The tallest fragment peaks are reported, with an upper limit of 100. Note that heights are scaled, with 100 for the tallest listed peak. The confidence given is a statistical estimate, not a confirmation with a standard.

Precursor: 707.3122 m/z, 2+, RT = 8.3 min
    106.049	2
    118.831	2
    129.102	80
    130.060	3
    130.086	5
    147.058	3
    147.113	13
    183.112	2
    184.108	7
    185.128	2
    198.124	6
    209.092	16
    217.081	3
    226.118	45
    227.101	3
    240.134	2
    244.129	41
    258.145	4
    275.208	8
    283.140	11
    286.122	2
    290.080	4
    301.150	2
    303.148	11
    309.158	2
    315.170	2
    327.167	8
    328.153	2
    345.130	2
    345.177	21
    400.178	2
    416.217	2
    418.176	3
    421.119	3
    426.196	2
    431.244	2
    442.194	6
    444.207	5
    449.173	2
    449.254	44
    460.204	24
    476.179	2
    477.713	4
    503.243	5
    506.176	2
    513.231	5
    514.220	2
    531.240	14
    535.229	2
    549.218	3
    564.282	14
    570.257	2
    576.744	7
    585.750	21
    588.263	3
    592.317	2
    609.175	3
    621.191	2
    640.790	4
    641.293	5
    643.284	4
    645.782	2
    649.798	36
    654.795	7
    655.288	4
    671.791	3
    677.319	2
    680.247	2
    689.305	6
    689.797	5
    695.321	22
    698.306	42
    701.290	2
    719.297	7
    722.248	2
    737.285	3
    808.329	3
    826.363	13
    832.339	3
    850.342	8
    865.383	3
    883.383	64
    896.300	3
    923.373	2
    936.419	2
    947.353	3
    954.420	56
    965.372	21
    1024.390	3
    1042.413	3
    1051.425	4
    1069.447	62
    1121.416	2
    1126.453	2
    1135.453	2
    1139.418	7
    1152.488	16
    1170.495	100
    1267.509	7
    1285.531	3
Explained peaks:
147.113  y1 +K
275.208  y2 +K
449.254  y3 +C(pam)
564.282  y4 +D
695.321  y5 +M
826.363  y6 +M
883.383  y7 +G
442.194  y7++
954.420  y8 +A
477.713  y8++
1069.447  y9 +D
535.229  y9++
1170.495  y10 +T
585.750  y10++
649.798  y11++ +K
244.129  b2 +DK
345.177  b3 +T
460.204  b4 +D
531.240  b5 +A
588.263  b6 +G
719.297  b7 +M
850.342  b8 +M
965.372  b9 +D
1139.418  b10 +C(pam)
1267.509  b11 +K
129.102  y1-H2O
130.086  y1-NH3
431.244  y3-H2O
1152.488  y10-H2O
576.744  y10-H2O++
640.790  y11-H2O++
226.118  b2-H2O
227.101  b2-NH3
327.167  b3-H2O
328.153  b3-NH3
513.231  b5-H2O
570.257  b6-H2O
286.122  b6-NH3++
701.290  b7-H2O
832.339  b8-H2O
947.353  b9-H2O
1121.416  b10-H2O
503.243  a5
698.306  parent-H2O++
217.081  int TD
290.080  int DC(pam)
303.148  int C(pam)K
416.217  int KTDA
418.176  int DC(pam)K
421.119  int MDC(pam)
549.218  int MDC(pam)K
641.293  y11-H2O++ M+1
Best candidate: DKTDAGMMDC(pam)KK (very likely)
Elemental formula: C55H96N16O21S3
Monoisotopic mass: 1412.6098 Da
Matched intensity: 85%
Bond coverage: 11 of 11
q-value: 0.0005
Protein: Elongation factor Ts (tsf, B2UPX5)
Protein's organism: Akkermansia muciniphila
Observed mass: 1412.610 Da

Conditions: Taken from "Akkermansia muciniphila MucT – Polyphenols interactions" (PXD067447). This sample is of Akkermansia muciniphila ATCC BAA-835 origin. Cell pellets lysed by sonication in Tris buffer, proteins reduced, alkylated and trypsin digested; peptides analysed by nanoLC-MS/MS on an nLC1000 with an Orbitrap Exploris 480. Sample details: strain: MucT (ATCC BAA-835); material: cells; medium: basal medium; treatment: vehicle control; time: 12 h. Digestion: trypsin. Precursors were fragmented using HCD; instrument: Orbitrap Exploris 480.